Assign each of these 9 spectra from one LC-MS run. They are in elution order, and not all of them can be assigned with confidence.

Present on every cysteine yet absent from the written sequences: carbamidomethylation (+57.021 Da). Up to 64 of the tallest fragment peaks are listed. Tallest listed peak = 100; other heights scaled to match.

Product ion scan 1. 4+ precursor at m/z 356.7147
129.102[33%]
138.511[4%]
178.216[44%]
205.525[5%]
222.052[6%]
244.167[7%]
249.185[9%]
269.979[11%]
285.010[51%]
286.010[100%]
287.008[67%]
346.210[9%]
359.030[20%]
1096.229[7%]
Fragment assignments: 129.102 = y1-H2O | 244.167 = y2
Leading candidate: KK(gg)QAPEKQKPK
Match probability: 0.20
Close rivals: KKQAPEK(gg)QKPK (confidence 0.15); K(gg)KQAPEKQKPK (confidence 0.10); KKQAPEKQK(gg)PK (confidence 0.10)
The site of the modification is ambiguous.

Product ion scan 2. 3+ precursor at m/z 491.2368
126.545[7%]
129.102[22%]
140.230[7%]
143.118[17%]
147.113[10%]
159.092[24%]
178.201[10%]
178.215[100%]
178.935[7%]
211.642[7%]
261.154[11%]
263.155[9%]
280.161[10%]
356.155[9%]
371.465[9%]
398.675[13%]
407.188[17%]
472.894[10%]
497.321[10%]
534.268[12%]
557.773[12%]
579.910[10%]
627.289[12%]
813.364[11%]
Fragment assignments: 129.102 = y1-H2O | 147.113 = y1 | 356.155 = b5++ | 534.268 = y4 | 557.773 = y10++
Leading candidate: DK(gg)SHEGVACVQK
Match probability: 0.90

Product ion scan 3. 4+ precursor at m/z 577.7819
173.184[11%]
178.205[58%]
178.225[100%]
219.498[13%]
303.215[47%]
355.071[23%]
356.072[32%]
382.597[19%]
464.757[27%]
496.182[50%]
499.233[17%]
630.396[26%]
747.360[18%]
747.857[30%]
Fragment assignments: 303.215 = y2 | 496.182 = b4 | 630.396 = y5
Leading candidate: HDQDPGYMHHK(gg)FAIVDKR
Match probability: 0.60

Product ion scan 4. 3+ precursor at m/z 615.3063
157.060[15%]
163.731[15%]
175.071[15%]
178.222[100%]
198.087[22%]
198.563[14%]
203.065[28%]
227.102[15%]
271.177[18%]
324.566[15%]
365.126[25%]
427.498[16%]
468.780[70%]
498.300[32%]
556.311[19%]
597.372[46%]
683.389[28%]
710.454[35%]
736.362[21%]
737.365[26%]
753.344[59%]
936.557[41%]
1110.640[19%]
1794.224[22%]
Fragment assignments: 175.071 = a2 | 203.065 = b2 | 468.780 = y8++ | 498.300 = y4 | 597.372 = y5 | 710.454 = y6 | 936.557 = y8
Leading candidate: SDDSK(gg)SSSPELVTHLK
Match probability: 0.90

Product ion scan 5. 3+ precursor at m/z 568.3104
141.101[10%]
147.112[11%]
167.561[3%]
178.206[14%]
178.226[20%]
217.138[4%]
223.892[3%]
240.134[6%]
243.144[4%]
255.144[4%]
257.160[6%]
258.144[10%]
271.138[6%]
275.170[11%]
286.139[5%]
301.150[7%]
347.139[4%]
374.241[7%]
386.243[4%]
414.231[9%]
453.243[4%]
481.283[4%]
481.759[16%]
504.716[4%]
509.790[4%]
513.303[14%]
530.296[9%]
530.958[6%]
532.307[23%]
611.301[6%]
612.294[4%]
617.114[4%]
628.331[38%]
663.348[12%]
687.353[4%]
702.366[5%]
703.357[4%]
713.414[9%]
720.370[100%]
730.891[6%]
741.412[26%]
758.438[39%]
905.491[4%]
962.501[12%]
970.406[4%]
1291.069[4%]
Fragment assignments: 147.112 = y1 | 257.160 = b5++ | 258.144 = y2-NH3 | 275.170 = y2 | 286.139 = internal GDI | 301.150 = b3 | 347.139 = internal GMGT | 374.241 = y3 | 414.231 = b4 | 481.759 = y8++ | 513.303 = b5 | 532.307 = y5 | 611.301 = b6-NH3 | 628.331 = b6 | 663.348 = y6 | 702.366 = y7-H2O | 703.357 = y7-NH3 | 713.414 = a7 | 720.370 = y7 | 741.412 = b7 | 962.501 = y8
Leading candidate: KGDIVDIK(gg)GMGTVQK
Match probability: 0.99

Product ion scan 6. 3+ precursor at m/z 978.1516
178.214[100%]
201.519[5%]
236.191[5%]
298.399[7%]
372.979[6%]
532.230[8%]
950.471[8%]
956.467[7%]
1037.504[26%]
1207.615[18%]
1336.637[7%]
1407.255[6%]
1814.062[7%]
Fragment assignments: 950.471 = y9 | 1037.504 = y10 | 1207.615 = y12 | 1336.637 = y13
Leading candidate: VVECK(gg)PQPCVVSVEGLSSSTTDAQLK
Match probability: 0.60

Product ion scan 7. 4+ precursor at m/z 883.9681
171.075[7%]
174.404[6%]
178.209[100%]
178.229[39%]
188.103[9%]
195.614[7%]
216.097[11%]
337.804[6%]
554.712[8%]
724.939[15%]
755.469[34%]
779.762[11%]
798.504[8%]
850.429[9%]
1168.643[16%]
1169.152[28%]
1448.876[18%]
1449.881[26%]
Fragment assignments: 188.103 = a2 | 216.097 = b2 | 724.939 = y12++ | 755.469 = y7 | 1168.643 = y20++ | 1169.152 = y20++ 13C | 1448.876 = y12 | 1449.881 = y12 13C
Leading candidate: NTPSPDVTLGTNPGTEDIQFPIQK(gg)IPLGLDLK
Match probability: 0.60

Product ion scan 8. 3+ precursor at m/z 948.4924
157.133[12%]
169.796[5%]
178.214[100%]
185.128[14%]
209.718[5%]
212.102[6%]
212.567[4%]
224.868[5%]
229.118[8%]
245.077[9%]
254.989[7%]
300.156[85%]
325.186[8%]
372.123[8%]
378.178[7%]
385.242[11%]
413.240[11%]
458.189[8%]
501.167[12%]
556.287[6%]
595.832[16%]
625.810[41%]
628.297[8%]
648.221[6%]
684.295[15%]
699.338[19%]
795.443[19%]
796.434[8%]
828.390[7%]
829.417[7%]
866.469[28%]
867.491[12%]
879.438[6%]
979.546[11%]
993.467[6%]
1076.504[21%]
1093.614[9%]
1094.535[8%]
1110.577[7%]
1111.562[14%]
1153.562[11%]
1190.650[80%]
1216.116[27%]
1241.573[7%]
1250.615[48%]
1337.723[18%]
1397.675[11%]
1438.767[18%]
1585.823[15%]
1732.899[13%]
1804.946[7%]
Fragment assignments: 157.133 = a2 | 185.128 = b2 | 212.102 = internal PN | 229.118 = internal LD | 300.156 = b3 | 325.186 = internal PNI | 385.242 = a4 | 413.240 = b4 | 458.189 = internal PSSGE | 595.832 = y10++ | 795.443 = y6 | 866.469 = y7 | 979.546 = y8 | 1093.614 = y9 | 1111.562 = b12 | 1190.650 = y10 | 1216.116 = y22++ | 1337.723 = y11 | 1438.767 = y12 | 1585.823 = y13 | 1732.899 = y14
Leading candidate: ALDLPSSGEGLAFFTFPNIASATK(gg)FK
Match probability: 0.85

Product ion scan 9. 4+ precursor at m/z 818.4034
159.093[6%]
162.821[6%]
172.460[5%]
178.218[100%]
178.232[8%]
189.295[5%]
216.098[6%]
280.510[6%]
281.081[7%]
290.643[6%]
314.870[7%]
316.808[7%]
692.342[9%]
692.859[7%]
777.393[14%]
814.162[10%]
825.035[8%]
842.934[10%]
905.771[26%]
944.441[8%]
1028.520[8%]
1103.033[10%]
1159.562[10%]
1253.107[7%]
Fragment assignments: 159.093 = immonium W | 216.098 = b2 | 692.342 = y12++ | 777.393 = y14++ | 814.162 = prec-NH3++++ | 842.934 = y15++ | 905.771 = y22+++ | 944.441 = b15++ | 1028.520 = y17++
Leading candidate: QSIINPDWNFEK(gg)MGIGGLDKEFSDIFR
Match probability: 0.60

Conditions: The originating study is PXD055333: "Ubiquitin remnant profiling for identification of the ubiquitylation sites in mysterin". Organism: Homo sapiens. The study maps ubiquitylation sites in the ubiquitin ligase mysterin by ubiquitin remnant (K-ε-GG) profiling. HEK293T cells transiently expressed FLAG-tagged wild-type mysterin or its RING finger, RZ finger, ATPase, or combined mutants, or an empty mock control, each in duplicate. Conditions of this sample: strain: HEK293T; material: cells; genotype: mysterin RING finger mutant (H4014N) overexpression; extract: K-ε-GG ubiquitin remnant peptide enrichment. Peptides were generated by digestion with trypsin. Data were collected with HCD fragmentation on Orbitrap Fusion Lumos.